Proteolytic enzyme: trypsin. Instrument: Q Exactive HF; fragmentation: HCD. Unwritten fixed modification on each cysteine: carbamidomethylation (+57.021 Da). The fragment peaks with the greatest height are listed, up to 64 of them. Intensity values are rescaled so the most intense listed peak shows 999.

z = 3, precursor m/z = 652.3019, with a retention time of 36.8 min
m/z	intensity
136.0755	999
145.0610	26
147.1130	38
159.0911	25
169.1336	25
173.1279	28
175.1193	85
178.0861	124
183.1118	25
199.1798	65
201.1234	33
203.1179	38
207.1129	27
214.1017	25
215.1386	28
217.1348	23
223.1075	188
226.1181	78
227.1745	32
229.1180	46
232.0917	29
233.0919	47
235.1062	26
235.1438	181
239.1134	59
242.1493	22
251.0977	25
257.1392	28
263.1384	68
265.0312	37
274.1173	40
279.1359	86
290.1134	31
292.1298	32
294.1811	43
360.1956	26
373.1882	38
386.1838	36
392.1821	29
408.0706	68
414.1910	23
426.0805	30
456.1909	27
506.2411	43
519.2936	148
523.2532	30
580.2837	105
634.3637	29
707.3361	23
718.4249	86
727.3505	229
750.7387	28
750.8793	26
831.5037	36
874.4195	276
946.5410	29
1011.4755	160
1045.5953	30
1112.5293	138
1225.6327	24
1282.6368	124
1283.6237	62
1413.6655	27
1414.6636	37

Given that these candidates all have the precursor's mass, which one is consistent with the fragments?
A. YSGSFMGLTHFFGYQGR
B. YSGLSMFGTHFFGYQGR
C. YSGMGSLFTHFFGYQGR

YSGSFMGLTHFFGYQGR, option A.

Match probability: 99%
Annotation:
175.1193 y1 +R
360.1956 y3 +QG
523.2532 y4 +Y
580.2837 y5 +G
727.3505 y6 +F
874.4195 y7 +F
1011.4755 y8 +H
506.2411 y8^2+
1112.5293 y9 +T
1225.6327 y10 +L
1282.6368 y11 +G
1413.6655 y12 +M
707.3361 y12^2+
251.0977 b2 +YS
233.0919 b2-H2O
290.1134 b3-H2O
223.1075 a2
145.0610 internal-SG
207.1129 internal-SF-CO
215.1386 internal-LT
232.0917 internal-SGS
235.1062 internal-SF
239.1134 internal-TH
292.1298 internal-YQ
386.1838 internal-THF
136.0755 immonium Y
1414.6636 y12 13C